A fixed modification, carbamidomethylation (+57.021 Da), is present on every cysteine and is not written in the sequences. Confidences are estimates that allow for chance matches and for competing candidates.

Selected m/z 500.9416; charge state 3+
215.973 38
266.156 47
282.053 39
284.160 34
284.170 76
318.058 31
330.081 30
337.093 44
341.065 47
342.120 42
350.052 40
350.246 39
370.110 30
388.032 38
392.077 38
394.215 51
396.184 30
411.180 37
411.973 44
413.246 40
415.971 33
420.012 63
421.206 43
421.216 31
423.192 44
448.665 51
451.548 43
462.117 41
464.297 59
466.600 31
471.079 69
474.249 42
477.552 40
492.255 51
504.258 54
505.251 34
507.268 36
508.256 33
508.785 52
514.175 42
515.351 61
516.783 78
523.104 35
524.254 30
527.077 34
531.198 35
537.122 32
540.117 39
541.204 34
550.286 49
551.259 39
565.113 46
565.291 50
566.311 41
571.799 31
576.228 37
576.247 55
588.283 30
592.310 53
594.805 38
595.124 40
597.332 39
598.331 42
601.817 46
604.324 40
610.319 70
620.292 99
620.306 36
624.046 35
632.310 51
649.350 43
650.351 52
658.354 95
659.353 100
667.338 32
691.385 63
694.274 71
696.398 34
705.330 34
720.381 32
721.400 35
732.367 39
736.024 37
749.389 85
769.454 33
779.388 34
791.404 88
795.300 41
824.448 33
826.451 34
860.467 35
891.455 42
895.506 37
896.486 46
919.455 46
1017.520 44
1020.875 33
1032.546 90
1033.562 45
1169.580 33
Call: GKPSVHAQVAELHK (99%)
Modified residues: none | Chemical formula: C66H109N21O19 | Monoisotopic mass: 1499.8209 Da | Mass error: -11.9 ppm | Intensity explained: 17% | Bond coverage: 8 of 13 | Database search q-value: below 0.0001 | Neutral mass: 1499.803 Da | Peptide ends: one end was not made by the enzyme
Peak assignments:
284.170,y2
597.332,y5
696.398,y6
824.448,y7
895.506,y8
1032.546,y9
516.783,y9^2
566.311,y10^2
658.354,y12^2
266.156,y2-H2O
649.350,y12-H2O^2
659.353,b7-H2O
394.215,b8-H2O^2

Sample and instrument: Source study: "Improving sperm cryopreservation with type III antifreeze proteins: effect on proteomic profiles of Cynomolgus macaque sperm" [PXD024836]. The sample: organism: Macaca fascicularis; material: sperm. Proteins were digested with trypsin. Measured on timsTOF Pro.